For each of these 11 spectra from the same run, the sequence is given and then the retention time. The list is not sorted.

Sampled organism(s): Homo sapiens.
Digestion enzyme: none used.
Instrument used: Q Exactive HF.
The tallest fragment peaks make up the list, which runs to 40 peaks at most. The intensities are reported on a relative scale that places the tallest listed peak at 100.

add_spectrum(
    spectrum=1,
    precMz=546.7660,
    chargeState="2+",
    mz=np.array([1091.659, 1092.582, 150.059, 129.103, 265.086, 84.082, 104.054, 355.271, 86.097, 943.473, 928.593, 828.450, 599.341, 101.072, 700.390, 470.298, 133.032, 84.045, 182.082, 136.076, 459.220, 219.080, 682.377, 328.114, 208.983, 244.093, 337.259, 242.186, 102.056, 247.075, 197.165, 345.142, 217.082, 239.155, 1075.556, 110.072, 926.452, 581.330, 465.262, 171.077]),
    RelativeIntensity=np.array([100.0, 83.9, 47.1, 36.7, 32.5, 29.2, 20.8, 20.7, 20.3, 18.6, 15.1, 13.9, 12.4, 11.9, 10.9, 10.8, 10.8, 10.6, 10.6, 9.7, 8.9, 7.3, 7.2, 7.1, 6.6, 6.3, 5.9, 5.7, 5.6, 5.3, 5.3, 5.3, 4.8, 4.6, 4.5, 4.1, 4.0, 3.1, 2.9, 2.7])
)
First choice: KLIDETQDM - 99%
Explained peaks: y_1 150.059, y_2 265.086, imm K-17 84.082, imm M 104.054, b_3 355.271, imm L/I 86.097, b_8 943.473, b_7 828.450, b_5 599.341, imm Q 101.072, b_6 700.390, b_4 470.298, imm E-18 84.045, b_6-18 682.377, b_3-18 337.259, b_2 242.186, imm E 102.056, y_2-18 247.075, TQD internal 345.142, b_8-17 926.452, b_5-18 581.330
tR = 47.6 min

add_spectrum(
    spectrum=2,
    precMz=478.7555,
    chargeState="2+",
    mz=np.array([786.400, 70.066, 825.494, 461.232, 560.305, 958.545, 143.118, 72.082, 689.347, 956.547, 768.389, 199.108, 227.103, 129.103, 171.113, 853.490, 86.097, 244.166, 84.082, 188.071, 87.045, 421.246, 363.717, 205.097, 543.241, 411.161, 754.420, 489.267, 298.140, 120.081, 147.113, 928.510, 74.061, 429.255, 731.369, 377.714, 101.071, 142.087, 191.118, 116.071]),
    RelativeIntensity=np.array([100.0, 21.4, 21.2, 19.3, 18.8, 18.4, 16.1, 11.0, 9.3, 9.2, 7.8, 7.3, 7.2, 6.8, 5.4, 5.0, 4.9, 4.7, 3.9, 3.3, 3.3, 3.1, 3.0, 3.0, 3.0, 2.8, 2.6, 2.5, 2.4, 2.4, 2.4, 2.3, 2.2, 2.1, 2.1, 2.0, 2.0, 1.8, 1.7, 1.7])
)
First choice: AVPEASASPK - 99%
Explained peaks: y_8 786.400, imm P 70.066, y_6 560.305, a_2 143.118, imm V 72.082, y_7 689.347, y_8-18 768.389, PE-28 internal 199.108, PE internal 227.103, y_1-18 129.103, b_2 171.113, y_2 244.166, imm K-17 84.082, PEASAS internal 543.241, y_5 489.267, PEA internal 298.140, y_1 147.113
tR = 18.8 min

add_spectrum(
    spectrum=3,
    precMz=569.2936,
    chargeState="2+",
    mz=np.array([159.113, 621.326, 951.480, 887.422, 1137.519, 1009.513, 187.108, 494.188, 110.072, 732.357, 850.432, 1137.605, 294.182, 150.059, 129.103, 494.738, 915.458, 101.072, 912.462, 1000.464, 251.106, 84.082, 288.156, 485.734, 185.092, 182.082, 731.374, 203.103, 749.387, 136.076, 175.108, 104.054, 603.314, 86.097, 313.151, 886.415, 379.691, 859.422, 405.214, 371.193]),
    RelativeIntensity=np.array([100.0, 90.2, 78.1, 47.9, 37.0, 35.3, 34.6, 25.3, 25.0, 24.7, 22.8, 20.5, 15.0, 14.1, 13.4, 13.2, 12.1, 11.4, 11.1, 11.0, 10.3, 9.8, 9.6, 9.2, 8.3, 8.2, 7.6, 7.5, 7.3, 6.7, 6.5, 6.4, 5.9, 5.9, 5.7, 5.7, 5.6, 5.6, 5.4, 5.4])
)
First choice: SVTTQPTEFK - 99%
Explained peaks: a_2 159.113, y_5 621.326, y_8 951.480, b_2 187.108, y_6-17 732.357, y_7 850.432, y_2 294.182, y_1-18 129.103, imm Q 101.072, imm K-17 84.082, b_3 288.156, TT-18 internal 185.092, y_6-18 731.374, TT internal 203.103, y_6 749.387, TT-28 internal 175.108, y_5-18 603.314, y_3-18 405.214, b_4-18 371.193
tR = 37.2 min

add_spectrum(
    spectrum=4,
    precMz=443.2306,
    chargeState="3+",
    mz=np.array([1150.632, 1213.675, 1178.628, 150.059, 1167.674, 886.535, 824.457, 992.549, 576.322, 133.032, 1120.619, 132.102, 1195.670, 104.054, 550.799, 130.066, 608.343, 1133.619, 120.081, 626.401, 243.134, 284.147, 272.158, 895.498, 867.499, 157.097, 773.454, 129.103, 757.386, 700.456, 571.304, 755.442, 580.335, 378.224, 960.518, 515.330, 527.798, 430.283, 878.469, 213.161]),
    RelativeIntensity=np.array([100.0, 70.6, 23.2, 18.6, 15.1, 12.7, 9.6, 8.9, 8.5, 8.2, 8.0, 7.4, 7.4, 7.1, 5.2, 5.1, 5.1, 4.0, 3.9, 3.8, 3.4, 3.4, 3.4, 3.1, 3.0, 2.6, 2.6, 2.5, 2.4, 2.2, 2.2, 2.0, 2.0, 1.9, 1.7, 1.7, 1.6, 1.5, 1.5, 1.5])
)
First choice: SPRMVPRAPWM - 99%
Explained peaks: a_10 1150.632, b_10 1178.628, y_1 150.059, b_7 824.457, b_9 992.549, imm M 104.054, b_8 895.498, a_8 867.499, a_2 157.097, y_6 757.386, b_5 571.304, b_8-17 878.469
tR = 74.8 min

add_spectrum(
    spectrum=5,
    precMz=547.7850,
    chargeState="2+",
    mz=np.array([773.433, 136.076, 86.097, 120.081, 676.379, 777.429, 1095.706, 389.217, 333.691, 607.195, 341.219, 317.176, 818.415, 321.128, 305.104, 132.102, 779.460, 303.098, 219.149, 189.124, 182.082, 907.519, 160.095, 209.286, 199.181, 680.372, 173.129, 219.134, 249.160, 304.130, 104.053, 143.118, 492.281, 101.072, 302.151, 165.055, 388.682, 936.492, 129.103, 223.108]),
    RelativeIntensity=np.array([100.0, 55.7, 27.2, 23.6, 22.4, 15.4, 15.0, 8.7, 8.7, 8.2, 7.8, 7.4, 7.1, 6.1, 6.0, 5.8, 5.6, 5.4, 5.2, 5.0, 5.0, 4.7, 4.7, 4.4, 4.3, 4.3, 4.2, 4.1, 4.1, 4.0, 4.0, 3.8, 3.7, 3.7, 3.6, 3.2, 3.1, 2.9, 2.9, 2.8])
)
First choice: ASYPPRGFSL - 99%
Explained peaks: y_7 773.433, imm Y 136.076, imm L/I 86.097, imm F 120.081, y_6 676.379, y_1 132.102, y_2 219.134, b_3-18 304.130, y_8 936.492
tR = 78.0 min

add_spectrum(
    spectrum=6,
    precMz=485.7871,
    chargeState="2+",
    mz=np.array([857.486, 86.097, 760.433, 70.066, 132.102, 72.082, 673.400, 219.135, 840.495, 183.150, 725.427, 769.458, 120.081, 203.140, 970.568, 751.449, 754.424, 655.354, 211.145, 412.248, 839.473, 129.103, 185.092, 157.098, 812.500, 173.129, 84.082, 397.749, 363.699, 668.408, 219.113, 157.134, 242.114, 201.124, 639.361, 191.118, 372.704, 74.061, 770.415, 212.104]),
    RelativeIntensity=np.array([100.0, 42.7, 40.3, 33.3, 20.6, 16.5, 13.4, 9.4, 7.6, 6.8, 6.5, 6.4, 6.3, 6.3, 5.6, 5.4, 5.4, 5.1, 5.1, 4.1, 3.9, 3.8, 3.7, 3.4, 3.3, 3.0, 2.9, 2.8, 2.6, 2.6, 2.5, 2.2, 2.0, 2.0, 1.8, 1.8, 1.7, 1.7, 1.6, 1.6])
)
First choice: LPSGQRLSL - 99%
Explained peaks: y_8 857.486, imm L/I 86.097, y_7 760.433, imm P 70.066, y_1 132.102, y_6 673.400, y_2 219.135, a_2 183.150, precursor 970.568, b_2 211.145, b_8 839.473, PS internal 185.092, PS-28 internal 157.098, PSG internal 242.114, y_2-18 201.124, b_6 639.361
tR = 62.3 min

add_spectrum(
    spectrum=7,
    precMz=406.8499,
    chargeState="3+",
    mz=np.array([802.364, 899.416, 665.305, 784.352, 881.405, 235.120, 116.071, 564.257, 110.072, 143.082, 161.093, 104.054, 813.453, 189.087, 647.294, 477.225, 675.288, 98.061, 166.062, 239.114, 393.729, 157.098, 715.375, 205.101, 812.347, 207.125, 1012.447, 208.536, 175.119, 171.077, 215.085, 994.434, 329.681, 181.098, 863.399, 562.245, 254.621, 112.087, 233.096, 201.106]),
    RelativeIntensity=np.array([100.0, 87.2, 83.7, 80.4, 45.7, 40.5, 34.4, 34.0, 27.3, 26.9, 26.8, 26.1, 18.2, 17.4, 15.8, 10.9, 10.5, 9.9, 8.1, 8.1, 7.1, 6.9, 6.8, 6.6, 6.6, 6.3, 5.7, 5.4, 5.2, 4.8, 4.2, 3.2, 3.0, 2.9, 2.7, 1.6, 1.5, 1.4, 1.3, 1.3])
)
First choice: STMPHTSGMNR - 99%
Explained peaks: y_7 802.364, y_8 899.416, y_6 665.305, y_7-18 784.352, y_8-18 881.405, PH internal 235.120, y_5 564.257, imm H 110.072, a_2 161.093, imm M 104.054, b_2 189.087, y_6-18 647.294, y_4 477.225, y_4^2 239.114, TM-28 internal 205.101, PH-28 internal 207.125, y_9-18 1012.447, y_1 175.119, b_2-18 171.077, TM-18 internal 215.085, imm R-17 112.087, TM internal 233.096
tR = 22.2 min

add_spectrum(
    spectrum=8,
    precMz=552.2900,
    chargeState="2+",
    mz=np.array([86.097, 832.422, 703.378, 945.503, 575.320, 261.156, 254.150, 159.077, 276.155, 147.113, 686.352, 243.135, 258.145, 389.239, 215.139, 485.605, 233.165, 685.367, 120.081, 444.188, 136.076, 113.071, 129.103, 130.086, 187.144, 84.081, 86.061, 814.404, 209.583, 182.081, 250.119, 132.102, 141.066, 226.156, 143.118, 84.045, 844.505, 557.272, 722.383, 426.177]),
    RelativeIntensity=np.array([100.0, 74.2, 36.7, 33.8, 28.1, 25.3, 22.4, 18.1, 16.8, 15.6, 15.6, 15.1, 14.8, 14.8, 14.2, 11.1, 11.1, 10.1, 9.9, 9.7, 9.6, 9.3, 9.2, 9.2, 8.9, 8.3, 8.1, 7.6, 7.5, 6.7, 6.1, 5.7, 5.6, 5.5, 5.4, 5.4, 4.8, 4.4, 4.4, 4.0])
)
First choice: GTLEQWIEK - 99%
Explained peaks: imm L/I 86.097, y_6 832.422, y_5 703.378, y_7 945.503, y_4 575.320, b_3-18 254.150, b_2 159.077, y_2 276.155, y_1 147.113, y_5-17 686.352, LE internal 243.135, y_2-18 258.145, y_3 389.239, TL internal 215.139, y_5-18 685.367, EQW internal 444.188, y_1-18 129.103, y_1-17 130.086, TL-28 internal 187.144, imm K-17 84.081, y_6-18 814.404, b_2-18 141.066, imm E-18 84.045, LEQW internal 557.272, EQW-18 internal 426.177
tR = 77.7 min

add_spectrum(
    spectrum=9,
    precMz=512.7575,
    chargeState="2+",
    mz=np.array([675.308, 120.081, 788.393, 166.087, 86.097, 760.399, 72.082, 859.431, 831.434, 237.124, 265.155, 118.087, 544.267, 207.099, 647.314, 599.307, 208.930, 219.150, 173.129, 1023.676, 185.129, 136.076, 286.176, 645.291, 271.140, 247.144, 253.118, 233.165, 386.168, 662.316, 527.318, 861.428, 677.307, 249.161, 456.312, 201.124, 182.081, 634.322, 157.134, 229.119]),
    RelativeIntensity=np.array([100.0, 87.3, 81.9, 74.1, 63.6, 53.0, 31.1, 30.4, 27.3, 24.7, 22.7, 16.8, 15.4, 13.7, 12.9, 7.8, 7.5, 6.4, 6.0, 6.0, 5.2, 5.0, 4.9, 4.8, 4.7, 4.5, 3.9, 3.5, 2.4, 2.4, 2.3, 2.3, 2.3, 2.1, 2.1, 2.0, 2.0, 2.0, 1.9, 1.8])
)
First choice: RQAMGMLAF - 99%
Explained peaks: b_6 675.308, imm F 120.081, b_7 788.393, y_1 166.087, imm L/I 86.097, a_7 760.399, b_8 859.431, a_8 831.434, y_2 237.124, b_5 544.267, a_6 647.314, LA internal 185.129, LA-28 internal 157.134
tR = 90.0 min

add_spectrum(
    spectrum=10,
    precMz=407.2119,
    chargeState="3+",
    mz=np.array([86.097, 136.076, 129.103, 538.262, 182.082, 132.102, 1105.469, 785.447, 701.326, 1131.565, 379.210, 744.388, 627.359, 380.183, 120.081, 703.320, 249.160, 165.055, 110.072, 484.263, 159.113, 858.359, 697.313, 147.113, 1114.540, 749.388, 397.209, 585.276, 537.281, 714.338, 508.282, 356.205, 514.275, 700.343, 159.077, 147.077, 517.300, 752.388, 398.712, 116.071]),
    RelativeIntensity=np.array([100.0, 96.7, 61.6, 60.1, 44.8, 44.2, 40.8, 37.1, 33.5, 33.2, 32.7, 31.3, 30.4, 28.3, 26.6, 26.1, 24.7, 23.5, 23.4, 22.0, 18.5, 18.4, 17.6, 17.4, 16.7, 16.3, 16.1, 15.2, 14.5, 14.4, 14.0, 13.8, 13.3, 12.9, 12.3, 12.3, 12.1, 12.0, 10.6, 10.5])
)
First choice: AQRQPMKPTY - 99%
Explained peaks: imm Y 136.076, y_1 182.082, y_9-17 1131.565, y_3 380.183, b_4 484.263, y_4 508.282, b_3 356.205
tR = 27.4 min

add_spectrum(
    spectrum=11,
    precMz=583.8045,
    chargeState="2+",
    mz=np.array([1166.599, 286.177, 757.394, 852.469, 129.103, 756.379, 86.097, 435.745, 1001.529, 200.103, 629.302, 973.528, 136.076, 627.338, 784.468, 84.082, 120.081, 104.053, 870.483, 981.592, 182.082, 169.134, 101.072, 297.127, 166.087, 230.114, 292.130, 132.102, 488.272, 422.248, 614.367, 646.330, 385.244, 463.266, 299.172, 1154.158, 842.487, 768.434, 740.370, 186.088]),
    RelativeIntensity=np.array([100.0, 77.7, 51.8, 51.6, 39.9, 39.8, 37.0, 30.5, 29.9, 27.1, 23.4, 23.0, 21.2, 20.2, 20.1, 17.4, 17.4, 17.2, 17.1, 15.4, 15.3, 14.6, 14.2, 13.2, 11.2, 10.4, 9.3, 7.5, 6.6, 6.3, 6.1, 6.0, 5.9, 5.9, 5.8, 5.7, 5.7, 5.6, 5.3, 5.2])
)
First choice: RQQESKIMF - 99%
Explained peaks: precursor 1166.599, b_6 757.394, b_7-18 852.469, imm L/I 86.097, b_7^2 435.745, b_8 1001.529, b_5 629.302, a_8 973.528, imm K-17 84.082, imm F 120.081, imm M 104.053, b_7 870.483, imm Q 101.072, y_2 297.127, y_1 166.087, a_7 842.487, b_6-17 740.370
tR = 54.0 min